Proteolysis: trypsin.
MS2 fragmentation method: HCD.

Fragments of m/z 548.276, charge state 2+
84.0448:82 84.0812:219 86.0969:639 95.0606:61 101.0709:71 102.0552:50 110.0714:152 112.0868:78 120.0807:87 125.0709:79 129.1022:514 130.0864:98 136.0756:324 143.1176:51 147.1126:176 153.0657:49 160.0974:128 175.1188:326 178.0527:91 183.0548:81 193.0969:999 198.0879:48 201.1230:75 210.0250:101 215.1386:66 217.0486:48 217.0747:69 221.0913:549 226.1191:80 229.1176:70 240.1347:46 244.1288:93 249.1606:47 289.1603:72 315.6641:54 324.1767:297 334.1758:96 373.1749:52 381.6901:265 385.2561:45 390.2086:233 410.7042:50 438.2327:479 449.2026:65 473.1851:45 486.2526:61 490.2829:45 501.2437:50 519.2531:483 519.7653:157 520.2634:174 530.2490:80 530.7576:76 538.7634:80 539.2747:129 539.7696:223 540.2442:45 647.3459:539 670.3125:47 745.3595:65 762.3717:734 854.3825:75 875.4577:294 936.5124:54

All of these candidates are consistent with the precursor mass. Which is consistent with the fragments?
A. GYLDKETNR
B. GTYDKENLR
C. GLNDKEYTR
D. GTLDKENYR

Best fit: A
Count the b and y ions that match: 14 for A, 2 for B, 2 for C and 2 for D.

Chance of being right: 99%
Labelled peaks: {"a2+": 193.10, "y6+": 762.37, "imm L/I": 86.10, "b2+": 221.09, "y5+": 647.35, "y4+": 519.25, "y7++": 438.23, "y1+": 175.12, "imm Y": 136.08, "y5++": 324.18, "y7+": 875.46, "y6++": 381.69, "y3+": 390.21, "imm K-NH3": 84.08, "y8++ isotope": 520.26, "y8++": 519.77, "p-H2O++": 539.27, "b3+": 334.18, "int. DK": 244.13, "imm E-H2O": 84.04, "imm R-NH3": 112.09, "int. LD-CO": 201.12, "y2+": 289.16, "int. LD": 229.12, "b4+": 449.20, "int. LDKE": 486.25, "y5-NH3++": 315.66, "y6-NH3++": 373.17, "imm E": 102.06, "y4-H2O+": 501.24}